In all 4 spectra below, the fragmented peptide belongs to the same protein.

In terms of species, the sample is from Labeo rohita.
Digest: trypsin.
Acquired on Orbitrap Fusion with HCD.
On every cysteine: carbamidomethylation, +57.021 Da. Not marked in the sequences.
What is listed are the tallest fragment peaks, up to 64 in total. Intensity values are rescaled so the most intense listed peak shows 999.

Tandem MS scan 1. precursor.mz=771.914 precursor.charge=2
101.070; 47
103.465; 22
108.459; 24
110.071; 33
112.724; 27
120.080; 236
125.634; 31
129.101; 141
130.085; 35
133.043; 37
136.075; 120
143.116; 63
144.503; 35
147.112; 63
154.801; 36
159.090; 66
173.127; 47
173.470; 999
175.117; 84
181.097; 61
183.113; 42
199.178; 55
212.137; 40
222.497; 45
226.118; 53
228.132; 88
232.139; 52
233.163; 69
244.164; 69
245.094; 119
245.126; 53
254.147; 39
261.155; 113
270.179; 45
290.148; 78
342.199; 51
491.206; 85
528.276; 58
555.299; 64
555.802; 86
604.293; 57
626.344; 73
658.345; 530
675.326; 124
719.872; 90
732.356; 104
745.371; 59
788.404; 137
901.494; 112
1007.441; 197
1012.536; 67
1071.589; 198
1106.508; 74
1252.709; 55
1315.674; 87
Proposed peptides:
#1 LNPM(ox)GLLIALDDNK - 99%
Assignments:
ion	m/z
y1	147.112
y2	261.155
y4	491.206
y5	604.293
y6	675.326
y7	788.404
y8	901.494
y10	1071.589
y12	1315.674
y12^2	658.345
b2	228.132
y1-H2O	129.101
y1-NH3	130.085
y12-CH4SO^2	626.344

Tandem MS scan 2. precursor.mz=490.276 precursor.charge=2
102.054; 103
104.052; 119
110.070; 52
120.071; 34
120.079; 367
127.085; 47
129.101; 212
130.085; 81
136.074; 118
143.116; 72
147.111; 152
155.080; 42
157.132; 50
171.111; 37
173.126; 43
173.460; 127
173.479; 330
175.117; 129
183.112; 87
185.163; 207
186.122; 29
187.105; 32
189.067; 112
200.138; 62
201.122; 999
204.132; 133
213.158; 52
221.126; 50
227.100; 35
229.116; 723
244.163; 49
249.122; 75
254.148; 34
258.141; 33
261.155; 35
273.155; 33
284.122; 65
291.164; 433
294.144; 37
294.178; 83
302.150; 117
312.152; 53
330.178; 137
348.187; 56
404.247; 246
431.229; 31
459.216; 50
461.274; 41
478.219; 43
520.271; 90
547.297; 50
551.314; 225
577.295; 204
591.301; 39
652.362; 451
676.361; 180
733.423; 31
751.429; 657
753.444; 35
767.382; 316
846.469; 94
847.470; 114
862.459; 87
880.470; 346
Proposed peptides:
#1 VEVTFLSGK - 99%
Assignments:
ion	m/z
y1	147.111
y2	204.132
y3	291.164
y4	404.247
y5	551.314
y6	652.362
y7	751.429
y8	880.470
b2	229.116
y1-H2O	129.101
y1-NH3	130.085
y2-H2O	186.122
y2-NH3	187.105
y3-H2O	273.155
y7-H2O	733.423
y8-H2O	862.459
a2	201.122
internal TF-CO	221.126
internal TF	249.122
internal LSG	258.141
internal VTF-H2O	330.178
internal VTF	348.187
internal VTFL	461.274
imm. E	102.054
imm. F	120.079
Likely also present: MGIVGPEFK/2 at m/z 489.26, with b2 189.067, y2 294.178, b3 302.150, y4 520.271, y5 577.295, y6 676.361, y8 846.469

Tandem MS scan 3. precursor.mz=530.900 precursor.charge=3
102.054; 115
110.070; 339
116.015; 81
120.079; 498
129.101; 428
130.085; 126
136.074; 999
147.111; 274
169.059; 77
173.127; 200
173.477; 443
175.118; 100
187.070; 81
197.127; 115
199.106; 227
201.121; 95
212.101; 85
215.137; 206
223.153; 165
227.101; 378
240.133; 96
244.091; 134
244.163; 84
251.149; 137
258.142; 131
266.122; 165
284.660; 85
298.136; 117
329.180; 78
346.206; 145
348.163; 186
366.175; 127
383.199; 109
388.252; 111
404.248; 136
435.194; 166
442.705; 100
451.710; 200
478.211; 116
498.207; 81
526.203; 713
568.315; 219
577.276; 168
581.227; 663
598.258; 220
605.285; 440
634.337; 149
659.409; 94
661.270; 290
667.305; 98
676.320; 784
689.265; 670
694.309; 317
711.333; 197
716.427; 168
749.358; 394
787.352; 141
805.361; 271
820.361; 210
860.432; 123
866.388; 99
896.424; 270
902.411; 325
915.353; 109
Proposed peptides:
#1 HIDCYPEAGSDQAK - 99%
Assignments:
ion	m/z
y1	147.111
y3	346.206
y6	605.285
y7	676.320
y8	805.361
y9	902.411
y9^2	451.710
b2	251.149
b3	366.175
b4	526.203
b5	689.265
b7	915.353
y1-H2O	129.101
y1-NH3	130.085
y2-NH3	201.121
y3-NH3	329.180
y5-NH3^2	266.122
y8-H2O	787.352
y9-H2O^2	442.705
b3-H2O	348.163
a2	223.153
a4	498.207
a5	661.270
internal PE-CO	199.106
internal PE	227.101
internal DQ	244.091
internal PEA	298.136
imm. E	102.054
imm. H	110.070
imm. Y	136.074

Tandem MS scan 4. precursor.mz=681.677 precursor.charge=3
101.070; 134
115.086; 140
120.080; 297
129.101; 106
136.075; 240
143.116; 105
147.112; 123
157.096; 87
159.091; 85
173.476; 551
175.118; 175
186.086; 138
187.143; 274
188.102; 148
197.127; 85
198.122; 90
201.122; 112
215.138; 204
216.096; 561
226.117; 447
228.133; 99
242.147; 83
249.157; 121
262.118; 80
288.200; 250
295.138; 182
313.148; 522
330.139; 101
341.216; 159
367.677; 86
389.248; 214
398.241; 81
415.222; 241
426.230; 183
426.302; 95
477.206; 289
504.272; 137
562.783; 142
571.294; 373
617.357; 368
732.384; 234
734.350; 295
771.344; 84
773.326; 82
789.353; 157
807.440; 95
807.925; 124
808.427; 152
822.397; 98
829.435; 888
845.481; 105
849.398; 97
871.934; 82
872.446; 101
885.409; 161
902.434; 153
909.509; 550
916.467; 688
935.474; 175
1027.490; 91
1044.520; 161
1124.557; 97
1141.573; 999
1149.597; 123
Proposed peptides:
#1 NTNFPSQLPQSPDIDTLR - 99%
Assignments:
ion	m/z
y1	175.118
y2	288.200
y3	389.248
y4	504.272
y5	617.357
y6	732.384
y7	829.435
y7^2	415.222
y8	916.467
y9	1044.520
y10	1141.573
y10^2	571.294
b2	216.096
b3	330.139
b4	477.206
b7	789.353
b8	902.434
y9-NH3	1027.490
y10-NH3	1124.557
y10-NH3^2	562.783
b7-H2O	771.344
b8-NH3	885.409
a2	188.102
internal TL-CO	187.143
internal TL-H2O	197.127
internal PQ-CO	198.122
internal TL	215.138
internal PQ	226.117
internal QL	242.147
internal NF	262.118
internal PSQ-H2O	295.138
internal PSQ	313.148
internal PSQL	426.230
imm. Q	101.070
imm. F	120.080

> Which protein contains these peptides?
alpha-glucosidase (ROHU_027176, A0A498MAV4).